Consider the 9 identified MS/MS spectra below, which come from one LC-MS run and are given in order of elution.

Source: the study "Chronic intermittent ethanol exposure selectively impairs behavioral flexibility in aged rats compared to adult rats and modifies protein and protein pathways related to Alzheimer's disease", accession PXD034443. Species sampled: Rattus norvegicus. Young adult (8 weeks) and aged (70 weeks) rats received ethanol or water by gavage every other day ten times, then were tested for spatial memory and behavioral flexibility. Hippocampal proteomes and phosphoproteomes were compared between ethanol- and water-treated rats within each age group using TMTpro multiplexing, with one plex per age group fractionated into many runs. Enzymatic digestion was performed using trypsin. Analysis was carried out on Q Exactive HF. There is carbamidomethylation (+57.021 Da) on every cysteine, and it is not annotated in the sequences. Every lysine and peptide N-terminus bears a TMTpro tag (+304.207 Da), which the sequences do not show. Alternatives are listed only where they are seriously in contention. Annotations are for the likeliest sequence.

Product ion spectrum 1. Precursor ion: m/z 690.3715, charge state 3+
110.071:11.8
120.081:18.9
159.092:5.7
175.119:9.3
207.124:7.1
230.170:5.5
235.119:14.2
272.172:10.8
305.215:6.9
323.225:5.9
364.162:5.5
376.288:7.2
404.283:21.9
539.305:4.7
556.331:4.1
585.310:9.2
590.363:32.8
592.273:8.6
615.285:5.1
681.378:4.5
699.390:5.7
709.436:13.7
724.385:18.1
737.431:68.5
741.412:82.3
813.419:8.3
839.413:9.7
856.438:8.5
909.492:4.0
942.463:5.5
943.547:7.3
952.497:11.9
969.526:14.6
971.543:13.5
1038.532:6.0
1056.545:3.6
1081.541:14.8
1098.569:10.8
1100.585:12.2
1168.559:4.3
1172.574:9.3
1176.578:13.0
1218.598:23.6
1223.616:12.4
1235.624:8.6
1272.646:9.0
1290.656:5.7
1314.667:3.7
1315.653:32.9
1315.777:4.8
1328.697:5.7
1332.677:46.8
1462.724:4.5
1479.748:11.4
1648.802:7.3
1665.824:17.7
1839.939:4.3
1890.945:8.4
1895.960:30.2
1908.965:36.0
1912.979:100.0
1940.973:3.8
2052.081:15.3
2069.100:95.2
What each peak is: y1 175.119, y2 272.172, y5 556.331, y7 741.412, y8 856.438, y9 969.526, y10 1098.569, y11 1235.624, y12 1332.677, y13 1479.748, y14 1665.824, b1 404.283, b2 590.363, b3 737.431, b5 971.543, b6 1100.585, b8 1328.697, y5-NH3 539.305, y7-NH3 724.385, y8-NH3 839.413, y9-NH3 952.497, y10-NH3 1081.541, y11-NH3 1218.598, y12-H2O 1314.667, y12-NH3 1315.653, y13-NH3 1462.724, y14-NH3 1648.802, a1 376.288, a3 709.436, a5 943.547, prec 2069.100, int. PH-CO 207.124, int. PH 235.119, int. PHE 364.162, int. PHELD 592.273, imm(H) 110.071, imm(F) 120.081, imm(W) 159.092, cleaved tag 305.215
Best match: VWFPHELDGQGARPR
Match confidence: almost certain, 99%
Alternative assignments: none in contention
Molecular formula: C88[13C]7H142N26[15N]2O24; Explained intensity: 69%; Bonds covered: 11 of 14; Order not fixed by the main ion series: G9-Q10, G11-R13

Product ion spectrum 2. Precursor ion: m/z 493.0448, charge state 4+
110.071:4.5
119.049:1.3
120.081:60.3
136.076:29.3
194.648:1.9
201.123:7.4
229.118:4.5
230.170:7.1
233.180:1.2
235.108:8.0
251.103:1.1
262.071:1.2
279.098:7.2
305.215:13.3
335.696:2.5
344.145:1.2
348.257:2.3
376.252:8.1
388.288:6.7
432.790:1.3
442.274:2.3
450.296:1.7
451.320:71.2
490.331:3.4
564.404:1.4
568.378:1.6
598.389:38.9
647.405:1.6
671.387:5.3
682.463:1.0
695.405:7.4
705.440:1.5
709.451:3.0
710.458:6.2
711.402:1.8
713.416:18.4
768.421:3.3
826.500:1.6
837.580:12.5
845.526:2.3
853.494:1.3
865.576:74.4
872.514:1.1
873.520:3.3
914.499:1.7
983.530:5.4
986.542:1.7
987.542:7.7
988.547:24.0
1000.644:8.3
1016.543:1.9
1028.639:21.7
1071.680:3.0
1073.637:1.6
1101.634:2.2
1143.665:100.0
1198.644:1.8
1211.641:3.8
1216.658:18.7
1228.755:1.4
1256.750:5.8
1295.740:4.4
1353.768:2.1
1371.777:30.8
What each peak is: y1 451.320, y2 598.389, y3 713.416, y4 826.500, b1 376.252, b3 865.576, b4 1028.639, b5 1143.665, b6 1256.750, b7 1371.777, y3-H2O 695.405, b7-H2O 1353.768, a1 348.257, a3 837.580, a4 1000.644, a6 1228.755, int. DL-CO 201.123, int. DL 229.118, int. YD-CO 251.103, int. YD 279.098, int. DLD 344.145, int. GK 490.331, int. KYD 711.402, int. GKYD 768.421, imm(F) 120.081, imm(Y) 136.076, cleaved tag 305.215
Best match: AGKYDLDFK
Match confidence: almost certain, 99%
Alternative assignments: none in contention
Molecular formula: C73[13C]21H148N14[15N]6O24; Explained intensity: 78%; Bonds covered: 7 of 8; Order not fixed by the main ion series: G2-K3

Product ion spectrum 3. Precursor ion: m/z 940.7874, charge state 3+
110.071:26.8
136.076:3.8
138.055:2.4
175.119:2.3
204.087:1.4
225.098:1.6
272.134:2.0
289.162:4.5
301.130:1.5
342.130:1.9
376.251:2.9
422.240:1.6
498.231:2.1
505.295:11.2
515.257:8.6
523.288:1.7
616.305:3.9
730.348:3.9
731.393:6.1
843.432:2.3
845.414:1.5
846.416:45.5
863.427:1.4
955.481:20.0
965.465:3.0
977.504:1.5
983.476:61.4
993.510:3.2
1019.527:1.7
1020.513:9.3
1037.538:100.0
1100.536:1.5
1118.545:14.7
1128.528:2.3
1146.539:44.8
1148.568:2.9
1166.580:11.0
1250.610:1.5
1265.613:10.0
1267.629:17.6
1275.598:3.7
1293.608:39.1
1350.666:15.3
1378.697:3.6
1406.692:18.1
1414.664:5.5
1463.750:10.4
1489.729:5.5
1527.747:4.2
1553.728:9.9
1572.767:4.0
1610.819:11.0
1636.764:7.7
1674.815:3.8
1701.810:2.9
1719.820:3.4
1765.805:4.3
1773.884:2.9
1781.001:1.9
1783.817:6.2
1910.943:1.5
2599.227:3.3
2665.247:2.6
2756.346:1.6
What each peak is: y1 175.119, y2 289.162, y4 515.257, y5 616.305, y6 730.348, y7 843.432, y9 1037.538, y10 1166.580, y11 1267.629, y12 1414.664, y13 1527.747, y14 1674.815, b1 376.251, b2 505.295, b4 731.393, b5 846.416, b6 983.476, b7 1146.539, b8 1293.608, b9 1406.692, b10 1553.728, b12 1783.817, y2-NH3 272.134, y4-NH3 498.231, y9-H2O 1019.527, y9-NH3 1020.513, y10-H2O 1148.568, y11-NH3 1250.610, y12-CH4SO 1350.666, y13-CH4SO 1463.750, y14-CH4SO 1610.819, y15-CH4SO 1773.884, y16-CH4SO 1910.943, b6-H2O 965.465, b7-H2O 1128.528, b8-H2O 1275.598, b10-CH4SO 1489.729, b11-H2O 1636.764, b12-CH4SO 1719.820, b12-H2O 1765.805, a6 955.481, a7 1118.545, a8 1265.613, a9 1378.697, int. HY 301.130, int. PED 342.130, int. PPLN 422.240, int. PPLNT 523.288, imm(H) 110.071, imm(Y) 136.076
Best match: AEPEDHYFLM[+15.9949]TEPPLNTPENR
Match confidence: almost certain, 99%
Alternative assignments: none in contention
Molecular formula: C118[13C]7H187N29[15N]2O41S; Explained intensity: 95%; Bonds covered: 17 of 20; Order not fixed by the main ion series: P3-E4, P18-E19

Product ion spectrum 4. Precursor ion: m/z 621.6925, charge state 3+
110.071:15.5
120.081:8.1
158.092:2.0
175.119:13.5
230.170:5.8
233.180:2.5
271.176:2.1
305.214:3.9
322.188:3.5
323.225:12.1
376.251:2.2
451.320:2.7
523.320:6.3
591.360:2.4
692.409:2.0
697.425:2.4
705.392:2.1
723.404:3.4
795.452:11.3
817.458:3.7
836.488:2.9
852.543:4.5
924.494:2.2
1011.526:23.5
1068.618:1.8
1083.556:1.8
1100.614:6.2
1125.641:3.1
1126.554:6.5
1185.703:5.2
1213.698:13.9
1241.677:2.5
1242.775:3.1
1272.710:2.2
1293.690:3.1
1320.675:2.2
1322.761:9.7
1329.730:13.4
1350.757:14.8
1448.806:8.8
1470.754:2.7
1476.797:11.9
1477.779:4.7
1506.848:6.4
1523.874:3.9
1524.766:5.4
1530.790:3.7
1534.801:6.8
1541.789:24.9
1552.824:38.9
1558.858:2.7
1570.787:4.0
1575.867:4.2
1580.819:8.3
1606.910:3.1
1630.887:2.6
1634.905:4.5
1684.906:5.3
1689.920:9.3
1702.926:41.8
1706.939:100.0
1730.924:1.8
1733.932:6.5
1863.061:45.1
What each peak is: y1 175.119, y5 591.360, y7 795.452, y8 924.494, y9 1011.526, y10 1126.554, b2 852.543, b4 1068.618, b5 1125.641, b6 1272.710, b7 1329.730, b8 1476.797, b9 1575.867, y1-NH3 158.092, y2-NH3 271.176, a8 1448.806, prec 1863.061, imm(F) 120.081, cleaved tag 305.214
Best match: KDSEGFGFVLR
Match confidence: almost certain, 99%
Alternative assignments: none in contention
Molecular formula: C73[13C]14H137N17[15N]4O23; Explained intensity: 29%; Bonds covered: 10 of 10; Order not fixed by the main ion series: none

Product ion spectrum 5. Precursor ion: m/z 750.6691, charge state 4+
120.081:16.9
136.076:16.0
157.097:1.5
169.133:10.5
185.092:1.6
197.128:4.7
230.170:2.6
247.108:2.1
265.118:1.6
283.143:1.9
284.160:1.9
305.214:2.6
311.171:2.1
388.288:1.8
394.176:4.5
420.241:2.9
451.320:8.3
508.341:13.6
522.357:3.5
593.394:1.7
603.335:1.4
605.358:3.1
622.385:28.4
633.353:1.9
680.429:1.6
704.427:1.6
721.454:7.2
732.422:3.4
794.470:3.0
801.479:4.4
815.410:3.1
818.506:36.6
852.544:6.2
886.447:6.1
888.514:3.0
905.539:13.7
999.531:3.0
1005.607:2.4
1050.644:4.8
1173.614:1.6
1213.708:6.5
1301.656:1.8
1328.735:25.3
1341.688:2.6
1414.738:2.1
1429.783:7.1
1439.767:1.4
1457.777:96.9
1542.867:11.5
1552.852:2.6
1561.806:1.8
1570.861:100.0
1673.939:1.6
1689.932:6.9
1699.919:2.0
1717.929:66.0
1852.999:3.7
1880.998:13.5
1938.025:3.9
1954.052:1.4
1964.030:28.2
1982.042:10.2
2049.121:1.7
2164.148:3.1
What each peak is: y1 451.320, y2 508.341, y3 622.385, y4 721.454, y5 818.506, y6 905.539, b1 420.241, b2 852.544, b4 1050.644, b5 1213.708, b6 1328.735, b7 1457.777, b8 1570.861, b9 1717.929, b10 1880.998, b11 1982.042, y3-NH3 605.358, y4-NH3 704.427, y5-NH3 801.479, y6-NH3 888.514, y9-NH3++ 633.353, b7-H2O 1439.767, b8-H2O 1552.852, b9-H2O 1699.919, b11-H2O 1964.030, b13-H2O 2164.148, a7 1429.783, a8 1542.867, a9 1689.932, a10 1852.999, a11 1954.052, int. SP-CO 157.097, int. PV-CO 169.133, int. SP 185.092, int. PV 197.128, int. TY-H2O 247.108, int. TY 265.118, int. SPV 284.160, int. PVN 311.171, int. KPTY 794.470, imm(F) 120.081, imm(Y) 136.076, cleaved tag 305.214
Best match: DKPTYDEIFYTLSPVNGK
Match confidence: almost certain, 99%
Alternative assignments: none in contention
Molecular formula: C120[13C]21H218N24[15N]6O40; Explained intensity: 92%; Bonds covered: 16 of 17; Order not fixed by the main ion series: P3-T4

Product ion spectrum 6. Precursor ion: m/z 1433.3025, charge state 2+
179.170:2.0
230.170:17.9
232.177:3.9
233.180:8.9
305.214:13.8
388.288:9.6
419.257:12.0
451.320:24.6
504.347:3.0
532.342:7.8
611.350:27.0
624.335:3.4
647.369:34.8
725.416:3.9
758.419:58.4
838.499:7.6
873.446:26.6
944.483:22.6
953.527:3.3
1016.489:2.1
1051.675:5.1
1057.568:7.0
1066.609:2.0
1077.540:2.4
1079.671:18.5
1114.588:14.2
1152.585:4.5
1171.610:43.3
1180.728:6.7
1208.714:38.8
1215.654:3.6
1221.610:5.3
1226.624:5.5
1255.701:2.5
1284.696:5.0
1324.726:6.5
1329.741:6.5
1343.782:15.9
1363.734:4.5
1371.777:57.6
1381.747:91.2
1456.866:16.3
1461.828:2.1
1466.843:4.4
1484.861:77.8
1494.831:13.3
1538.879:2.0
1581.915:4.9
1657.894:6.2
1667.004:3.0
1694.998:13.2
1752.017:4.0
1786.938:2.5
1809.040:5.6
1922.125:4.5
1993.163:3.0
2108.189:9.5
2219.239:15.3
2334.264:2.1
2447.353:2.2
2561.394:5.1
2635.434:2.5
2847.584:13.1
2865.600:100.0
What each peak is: y1 451.320, y2 611.350, y3 758.419, y4 873.446, y5 944.483, y6 1057.568, y7 1114.588, y8 1171.610, y9 1284.696, y10 1381.747, y11 1494.831, y12 1657.894, y13 1786.938, y14 2219.239, y15 2334.264, y16 2447.353, b1 419.257, b2 532.342, b3 647.369, b4 1079.671, b5 1208.714, b6 1371.777, b7 1484.861, b8 1581.915, b9 1694.998, b10 1752.017, b11 1809.040, b12 1922.125, b13 1993.163, b14 2108.189, y10-H2O 1363.734, b7-H2O 1466.843, a2 504.347, a4 1051.675, a6 1343.782, a7 1456.866, a9 1667.004, prec 2865.600, int. KEY 725.416, int. KEYL 838.499, cleaved tag 305.214
Best match: NLDKEYLPIGGLADFCK
Match confidence: almost certain, 99%
Alternative assignments: none in contention
Molecular formula: C112[13C]21H212N24[15N]6O36S; Explained intensity: 87%; Bonds covered: 16 of 16; Order not fixed by the main ion series: none

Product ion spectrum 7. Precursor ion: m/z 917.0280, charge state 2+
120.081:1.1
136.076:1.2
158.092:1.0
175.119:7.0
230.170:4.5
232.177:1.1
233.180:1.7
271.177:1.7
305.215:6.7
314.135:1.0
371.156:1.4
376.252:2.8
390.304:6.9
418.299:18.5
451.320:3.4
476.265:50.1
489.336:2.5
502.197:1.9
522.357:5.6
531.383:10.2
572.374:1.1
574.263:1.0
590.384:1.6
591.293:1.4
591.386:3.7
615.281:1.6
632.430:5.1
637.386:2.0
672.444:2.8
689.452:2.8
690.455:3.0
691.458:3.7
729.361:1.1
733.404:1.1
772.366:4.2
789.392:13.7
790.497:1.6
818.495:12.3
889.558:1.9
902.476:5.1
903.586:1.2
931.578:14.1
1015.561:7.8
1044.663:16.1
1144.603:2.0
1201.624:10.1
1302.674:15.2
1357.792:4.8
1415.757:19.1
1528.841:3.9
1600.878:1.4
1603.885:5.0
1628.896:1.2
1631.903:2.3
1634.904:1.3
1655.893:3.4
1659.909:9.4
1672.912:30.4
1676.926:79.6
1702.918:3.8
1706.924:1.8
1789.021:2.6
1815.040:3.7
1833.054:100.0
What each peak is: y1 175.119, y4 476.265, y5 591.293, y7 789.392, y8 902.476, y9 1015.561, y10 1144.603, y11 1201.624, y12 1302.674, y13 1415.757, b1 418.299, b2 531.383, b3 632.430, b4 689.452, b5 818.495, b6 931.578, b7 1044.663, b10 1357.792, y1-NH3 158.092, y2-NH3 271.177, y5-NH3 574.263, y7-NH3 772.366, a1 390.304, a5 790.497, a6 903.586, prec 1833.054, int. PTD 314.135, int. PTDG 371.156, int. PTDGM 502.197, int. PTDGMI 615.281, cleaved tag 305.215
Best match: LLTGELLPTDGMIR
Match confidence: almost certain, 99%
Alternative assignments: none in contention
Molecular formula: C75[13C]7H142N18[15N]2O24S; Explained intensity: 64%; Bonds covered: 10 of 13; Order not fixed by the main ion series: P8-T9, G11-I13

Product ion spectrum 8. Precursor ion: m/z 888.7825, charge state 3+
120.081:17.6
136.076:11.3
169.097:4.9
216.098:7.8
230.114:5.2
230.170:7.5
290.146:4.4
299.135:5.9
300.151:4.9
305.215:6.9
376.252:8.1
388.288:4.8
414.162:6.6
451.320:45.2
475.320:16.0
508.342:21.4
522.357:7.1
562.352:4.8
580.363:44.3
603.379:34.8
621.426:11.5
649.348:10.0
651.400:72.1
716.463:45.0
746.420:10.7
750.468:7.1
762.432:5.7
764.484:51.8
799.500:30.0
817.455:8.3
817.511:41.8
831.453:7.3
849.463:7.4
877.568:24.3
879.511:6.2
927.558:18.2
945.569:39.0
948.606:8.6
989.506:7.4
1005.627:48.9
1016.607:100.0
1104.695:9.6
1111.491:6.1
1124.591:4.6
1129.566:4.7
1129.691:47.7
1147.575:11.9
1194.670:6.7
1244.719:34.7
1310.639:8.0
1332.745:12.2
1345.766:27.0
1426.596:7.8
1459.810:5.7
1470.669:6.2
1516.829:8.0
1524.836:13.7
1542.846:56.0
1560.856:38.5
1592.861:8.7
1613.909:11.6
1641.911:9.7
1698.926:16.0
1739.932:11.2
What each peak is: y1 451.320, y2 508.342, y3 621.426, y4 750.468, y5 879.511, y8 1194.670, b3 746.420, b4 817.455, b6 989.506, b8 1147.575, b9 1310.639, b10 1470.669, b8-H2O 1129.566, imm(F) 120.081, imm(Y) 136.076, cleaved tag 305.215
Best match: FFFAGDTGYCPAFEEIGK
Match confidence: almost certain, 99%
Alternative assignments: none in contention
Molecular formula: C113[13C]14H180N22[15N]4O34S; Explained intensity: 16%; Bonds covered: 11 of 17; Order not fixed by the main ion series: F1-F3, G5-D6, T7-G8, P11-F13

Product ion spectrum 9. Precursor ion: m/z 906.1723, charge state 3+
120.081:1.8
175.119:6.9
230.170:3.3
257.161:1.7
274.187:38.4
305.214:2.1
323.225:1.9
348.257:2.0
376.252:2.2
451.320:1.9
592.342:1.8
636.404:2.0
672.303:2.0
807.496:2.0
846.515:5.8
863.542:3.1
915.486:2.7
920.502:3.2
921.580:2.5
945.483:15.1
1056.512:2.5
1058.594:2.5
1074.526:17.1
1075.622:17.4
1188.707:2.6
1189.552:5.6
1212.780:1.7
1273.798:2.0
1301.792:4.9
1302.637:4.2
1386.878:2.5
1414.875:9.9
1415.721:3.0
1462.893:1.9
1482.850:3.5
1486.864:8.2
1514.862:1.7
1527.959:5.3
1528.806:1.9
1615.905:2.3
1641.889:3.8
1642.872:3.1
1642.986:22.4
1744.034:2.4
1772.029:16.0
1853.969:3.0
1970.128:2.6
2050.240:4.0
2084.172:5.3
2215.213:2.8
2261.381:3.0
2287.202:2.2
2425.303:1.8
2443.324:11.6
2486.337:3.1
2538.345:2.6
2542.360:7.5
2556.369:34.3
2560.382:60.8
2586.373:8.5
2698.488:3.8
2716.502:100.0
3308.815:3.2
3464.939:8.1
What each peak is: y1 175.119, y2 274.187, y8 945.483, y9 1074.526, y10 1189.552, y11 1302.637, y12 1415.721, y13 1528.806, y14 1641.889, y16 1853.969, b1 376.252, b3 636.404, b5 863.542, b7 1075.622, b8 1188.707, b9 1301.792, b10 1414.875, b11 1527.959, b12 1642.986, b13 1772.029, b15 1970.128, b16 2084.172, b17 2215.213, b19 2443.324, y2-NH3 257.161, y9-H2O 1056.512, b5-NH3 846.515, b7-NH3 1058.594, b19-H2O 2425.303, a1 348.257, a9 1273.798, a10 1386.878, a13 1744.034, prec 2716.502, int. PTNMLD 672.303, imm(F) 120.081, cleaved tag 305.214
Best match: ALFARPDLLLLDEPTNMLDVR
Match confidence: almost certain, 99%
Alternative assignments: none in contention
Molecular formula: C116[13C]7H203N29[15N]2O35S; Explained intensity: 65%; Bonds covered: 15 of 20; Order not fixed by the main ion series: L2-F3, A4-R5, P6-D7, P14-T15, L18-D19